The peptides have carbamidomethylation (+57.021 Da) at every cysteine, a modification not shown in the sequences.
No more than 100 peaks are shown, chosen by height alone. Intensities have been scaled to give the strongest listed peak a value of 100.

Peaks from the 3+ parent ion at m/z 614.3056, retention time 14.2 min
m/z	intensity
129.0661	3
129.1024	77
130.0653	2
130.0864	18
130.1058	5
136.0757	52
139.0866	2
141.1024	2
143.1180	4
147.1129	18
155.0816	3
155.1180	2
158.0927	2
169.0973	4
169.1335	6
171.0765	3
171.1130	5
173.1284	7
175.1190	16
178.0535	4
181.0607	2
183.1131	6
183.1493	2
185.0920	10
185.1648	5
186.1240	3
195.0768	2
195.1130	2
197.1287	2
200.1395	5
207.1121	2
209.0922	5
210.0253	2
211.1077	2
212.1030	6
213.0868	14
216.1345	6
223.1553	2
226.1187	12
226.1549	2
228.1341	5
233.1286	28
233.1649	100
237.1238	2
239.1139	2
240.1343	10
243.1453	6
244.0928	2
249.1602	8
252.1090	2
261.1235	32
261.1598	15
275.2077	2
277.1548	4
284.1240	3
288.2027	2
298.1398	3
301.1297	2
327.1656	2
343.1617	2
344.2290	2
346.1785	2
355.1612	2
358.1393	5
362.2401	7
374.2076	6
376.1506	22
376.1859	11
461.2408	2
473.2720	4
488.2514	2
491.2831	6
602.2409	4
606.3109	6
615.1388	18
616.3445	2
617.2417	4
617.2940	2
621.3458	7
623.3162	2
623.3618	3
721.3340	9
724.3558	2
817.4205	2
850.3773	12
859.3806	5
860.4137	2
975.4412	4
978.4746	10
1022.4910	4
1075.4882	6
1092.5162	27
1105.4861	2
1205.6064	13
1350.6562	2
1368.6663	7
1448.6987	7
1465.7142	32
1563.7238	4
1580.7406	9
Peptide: FIDPYINKEDDEKSK - 0.99
Modifications: none
Molecular formula: C82H125N19O29
Precursor mass error: +3.2 ppm
Share of listed intensity explained: 73%
Backbone bonds with an ion: 12 of 14
Residues the ladder does not order: F1-I2, K13-S14
What each peak is: 147.1129 is y1+ | 362.2401 is y3+ | 491.2831 is y4+ | 606.3109 is y5+ | 721.3340 is y6+ | 850.3773 is y7+ | 978.4746 is y8+ | 1092.5162 is y9+ | 1205.6064 is y10+ | 1368.6663 is y11+ | 1465.7142 is y12+ | 1580.7406 is y13+ | 261.1598 is b2+ | 376.1859 is b3+ | 129.1024 is y1-H2O+ | 130.0864 is y1-NH3+ | 216.1345 is y2-H2O+ | 344.2290 is y3-H2O+ | 473.2720 is y4-H2O+ | 1075.4882 is y9-NH3+ | 1350.6562 is y11-H2O+ | 1448.6987 is y12-NH3+ | 724.3558 is y12-H2O++ | 1563.7238 is y13-NH3+ | 233.1649 is a2+ | 185.0920 is DP-CO internal | 200.1395 is IN-CO internal | 213.0868 is DP internal | 228.1341 is IN internal | 233.1286 is PY-CO internal | 243.1453 is NK internal | 249.1602 is YI-CO internal | 261.1235 is PY internal | 277.1548 is YI internal | 374.2076 is PYI internal | 376.1506 is DPY internal | 488.2514 is PYIN internal | 616.3445 is PYINK internal | 136.0757 is imm Y | 130.1058 is y1-H2O+ iso1

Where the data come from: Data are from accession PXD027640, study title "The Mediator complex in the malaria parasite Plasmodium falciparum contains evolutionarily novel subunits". The sample was prepared from Plasmodium falciparum 3D7. Co-immunoprecipitation of HA-tagged PfMed31 from P. falciparum 3D7 parasites; bound proteins analysed by LC-MS/MS on a Q Exactive. Sample conditions: strain: 3D7; genotype: PfMed31 HA-tagged; treatment: bait: PfMed31-HA. The proteins had been digested by trypsin. Mass spectrometer: Q Exactive.